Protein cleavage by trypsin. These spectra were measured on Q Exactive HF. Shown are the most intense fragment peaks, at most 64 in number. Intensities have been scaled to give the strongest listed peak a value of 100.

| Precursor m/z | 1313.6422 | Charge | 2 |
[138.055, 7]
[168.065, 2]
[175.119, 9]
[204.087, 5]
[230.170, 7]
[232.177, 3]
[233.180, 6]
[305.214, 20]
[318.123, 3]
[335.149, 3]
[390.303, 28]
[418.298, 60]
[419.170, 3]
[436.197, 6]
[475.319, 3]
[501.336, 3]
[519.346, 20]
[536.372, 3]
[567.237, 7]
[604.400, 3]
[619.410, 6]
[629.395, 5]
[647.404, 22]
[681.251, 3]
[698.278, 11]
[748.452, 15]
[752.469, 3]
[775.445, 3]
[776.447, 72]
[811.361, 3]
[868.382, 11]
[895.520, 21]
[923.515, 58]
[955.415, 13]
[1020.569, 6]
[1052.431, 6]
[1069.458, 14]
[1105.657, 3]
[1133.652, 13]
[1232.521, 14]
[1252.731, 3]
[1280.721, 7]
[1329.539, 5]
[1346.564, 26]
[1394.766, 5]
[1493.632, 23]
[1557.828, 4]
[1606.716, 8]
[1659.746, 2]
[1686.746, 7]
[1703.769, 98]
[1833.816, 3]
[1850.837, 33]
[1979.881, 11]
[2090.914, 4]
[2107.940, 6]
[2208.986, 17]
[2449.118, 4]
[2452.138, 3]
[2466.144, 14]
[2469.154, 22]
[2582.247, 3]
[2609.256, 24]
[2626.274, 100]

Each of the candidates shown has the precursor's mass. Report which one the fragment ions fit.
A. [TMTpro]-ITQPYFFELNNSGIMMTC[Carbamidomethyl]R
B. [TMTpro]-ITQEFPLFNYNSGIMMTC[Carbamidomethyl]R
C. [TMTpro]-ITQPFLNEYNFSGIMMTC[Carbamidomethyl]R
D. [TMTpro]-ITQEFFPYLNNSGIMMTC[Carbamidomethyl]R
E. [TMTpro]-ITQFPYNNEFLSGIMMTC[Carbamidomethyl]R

Option: B; peptide: [TMTpro]-ITQEFPLFNYNSGIMMTC[Carbamidomethyl]R. Totals of matched b and y ions: 17 for A, 28 for B, 15 for C, 21 for D and 15 for E.

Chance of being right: 0.99
Marked peaks:
| m/z | ion |
|---|---|
| 175.119 | y1 |
| 335.149 | y2 |
| 436.197 | y3 |
| 567.237 | y4 |
| 698.278 | y5 |
| 811.361 | y6 |
| 868.382 | y7 |
| 955.415 | y8 |
| 1069.458 | y9 |
| 1232.521 | y10 |
| 1346.564 | y11 |
| 1493.632 | y12 |
| 1606.716 | y13 |
| 1703.769 | y14 |
| 1850.837 | y15 |
| 1979.881 | y16 |
| 2107.940 | y17 |
| 2208.986 | y18 |
| 418.298 | b1 |
| 519.346 | b2 |
| 647.404 | b3 |
| 776.447 | b4 |
| 923.515 | b5 |
| 1020.569 | b6 |
| 1133.652 | b7 |
| 1280.721 | b8 |
| 1394.766 | b9 |
| 1557.828 | b10 |
| 318.123 | y2-NH3 |
| 419.170 | y3-NH3 |
| 681.251 | y5-NH3 |
| 1052.431 | y9-NH3 |
| 1329.539 | y11-NH3 |
| 1686.746 | y14-NH3 |
| 1833.816 | y15-NH3 |
| 2090.914 | y17-NH3 |
| 501.336 | b2-H2O |
| 629.395 | b3-H2O |
| 390.303 | a1 |
| 619.410 | a3 |
| 748.452 | a4 |
| 895.520 | a5 |
| 1105.657 | a7 |
| 1252.731 | a8 |
| 2626.274 | prec |
| 305.214 | whole tag |